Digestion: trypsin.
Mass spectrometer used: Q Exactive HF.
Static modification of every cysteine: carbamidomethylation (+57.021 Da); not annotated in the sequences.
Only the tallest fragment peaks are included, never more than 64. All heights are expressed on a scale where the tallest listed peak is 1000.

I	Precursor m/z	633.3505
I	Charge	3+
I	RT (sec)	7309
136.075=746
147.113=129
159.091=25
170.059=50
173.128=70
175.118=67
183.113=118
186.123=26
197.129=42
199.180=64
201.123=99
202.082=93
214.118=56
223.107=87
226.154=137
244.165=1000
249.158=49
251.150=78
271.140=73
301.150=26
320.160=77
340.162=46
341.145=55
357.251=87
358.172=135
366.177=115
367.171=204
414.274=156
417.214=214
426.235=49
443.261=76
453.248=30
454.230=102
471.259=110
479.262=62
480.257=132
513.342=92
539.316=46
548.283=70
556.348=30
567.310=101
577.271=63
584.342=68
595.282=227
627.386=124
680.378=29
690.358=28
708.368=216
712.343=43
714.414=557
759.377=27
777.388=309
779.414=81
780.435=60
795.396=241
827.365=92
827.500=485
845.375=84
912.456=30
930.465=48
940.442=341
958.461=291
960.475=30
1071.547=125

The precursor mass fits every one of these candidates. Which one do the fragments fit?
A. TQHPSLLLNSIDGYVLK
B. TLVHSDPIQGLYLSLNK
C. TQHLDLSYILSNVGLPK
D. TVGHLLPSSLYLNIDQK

C. How many b and y ions match? 2 for A, 1 for B, 15 for C and 2 for D.

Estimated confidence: confident
Fragment matches:
244.165	y2
136.075	immonium Y
714.414	y7
827.500	y8
940.442	b8-18
777.388	b7-18
958.461	b8
795.396	b7
595.282	b5
708.368	b6
367.171	b3
414.274	y4
226.154	y2-18
358.172	int. SNVG
480.257	b4
147.113	y1
1071.547	b9
627.386	y6
183.113	int. LS-18
366.177	int. HLD
201.123	int. LS
202.082	int. SN
513.342	y5
357.251	y3
251.150	int. HL
271.140	int. NVG
173.128	int. LS-28
577.271	b5-18
479.262	int. HLDL
214.118	int. NV
930.465	a8
680.378	a6
690.358	b6-18
186.123	int. NV-28
301.150	int. SNV